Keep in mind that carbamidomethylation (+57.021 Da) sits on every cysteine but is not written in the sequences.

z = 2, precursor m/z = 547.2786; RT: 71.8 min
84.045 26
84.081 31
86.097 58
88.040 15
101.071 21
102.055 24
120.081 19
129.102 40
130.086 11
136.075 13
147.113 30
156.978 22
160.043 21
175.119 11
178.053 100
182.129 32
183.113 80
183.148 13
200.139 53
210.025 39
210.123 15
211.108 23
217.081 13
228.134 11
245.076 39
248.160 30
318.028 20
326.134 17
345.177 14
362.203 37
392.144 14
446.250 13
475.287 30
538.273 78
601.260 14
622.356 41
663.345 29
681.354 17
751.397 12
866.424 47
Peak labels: 84.045 [E-H2O immonium] | 84.081 [K-NH3 immonium] | 86.097 [L/I immonium] | 88.040 [D immonium] | 101.071 [a1] | 102.055 [E immonium] | 120.081 [F immonium] | 129.102 [y1-H2O] | 130.086 [y1-NH3] | 147.113 [y1] | 200.139 [a2] | 210.123 [b2-H2O] | 211.108 [b2-NH3] | 217.081 [internal DE-CO] | 228.134 [b2] | 245.076 [internal DE] | 248.160 [y2] | 326.134 [b3-NH3] | 345.177 [y3-NH3] | 362.203 [y3] | 392.144 [internal DEF] | 475.287 [y4] | 538.273 [parent-H2O^2] | 601.260 [b5-H2O] | 622.356 [y5] | 751.397 [y6] | 866.424 [y7]
Proposed sequence: QVDEFLNTK - confident, 99%
Mods: none
Precursor mass error: -2.3 ppm
Intensity explained: 65%
Bond coverage: 7 of 8
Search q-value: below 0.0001
Order taken from the database: Q1-V2

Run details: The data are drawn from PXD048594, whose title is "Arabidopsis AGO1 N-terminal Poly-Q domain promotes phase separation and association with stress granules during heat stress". The sample originates from Arabidopsis thaliana. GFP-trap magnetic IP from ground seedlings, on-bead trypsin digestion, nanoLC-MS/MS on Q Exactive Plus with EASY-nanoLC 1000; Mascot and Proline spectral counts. Conditions of this sample: material: seedlings, GFP immunoprecipitate. Peptides were generated by digestion with trypsin. Source instrument: Q Exactive Plus.